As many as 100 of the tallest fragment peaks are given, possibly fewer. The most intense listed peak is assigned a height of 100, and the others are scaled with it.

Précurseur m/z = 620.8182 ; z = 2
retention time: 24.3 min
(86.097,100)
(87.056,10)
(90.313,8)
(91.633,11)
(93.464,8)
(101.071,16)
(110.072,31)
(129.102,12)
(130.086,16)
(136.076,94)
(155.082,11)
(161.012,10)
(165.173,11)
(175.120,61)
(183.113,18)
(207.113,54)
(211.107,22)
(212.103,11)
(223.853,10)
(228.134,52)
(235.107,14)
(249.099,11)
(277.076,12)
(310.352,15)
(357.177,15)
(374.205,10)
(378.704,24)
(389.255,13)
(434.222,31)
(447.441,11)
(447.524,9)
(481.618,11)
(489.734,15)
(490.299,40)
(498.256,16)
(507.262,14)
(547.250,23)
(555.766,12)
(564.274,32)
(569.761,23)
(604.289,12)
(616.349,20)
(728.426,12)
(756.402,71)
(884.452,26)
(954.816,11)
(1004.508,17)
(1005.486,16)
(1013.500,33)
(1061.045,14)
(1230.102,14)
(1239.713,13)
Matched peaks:
m/z 175.120: y(1)
m/z 389.255: y(3)
m/z 490.299: y(4)
m/z 756.402: y(6)
m/z 378.704: y(6)²⁺
m/z 884.452: y(7)
m/z 1013.500: y(8)
m/z 507.262: y(8)²⁺
m/z 564.274: y(9)²⁺
m/z 228.134: b(2)
m/z 357.177: b(3)
m/z 434.222: y(7)-NH3²⁺
m/z 498.256: y(8)-H2O²⁺
m/z 555.766: y(9)-NH3²⁺
m/z 211.107: b(2)-NH3
m/z 604.289: b(5)-H2O
m/z 86.097: immonium L/I
m/z 87.056: immonium N
m/z 101.071: immonium Q
m/z 110.072: immonium H
Candidate: LNEQHETTIR, 99%
Elemental formula: C51H85N17O19; Mass error: +0.9 ppm; Explained intensity: 54%; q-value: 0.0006; Measured neutral mass: 1239.622 Da

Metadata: Proteins were digested with trypsin. Method used for fragmentation: HCD.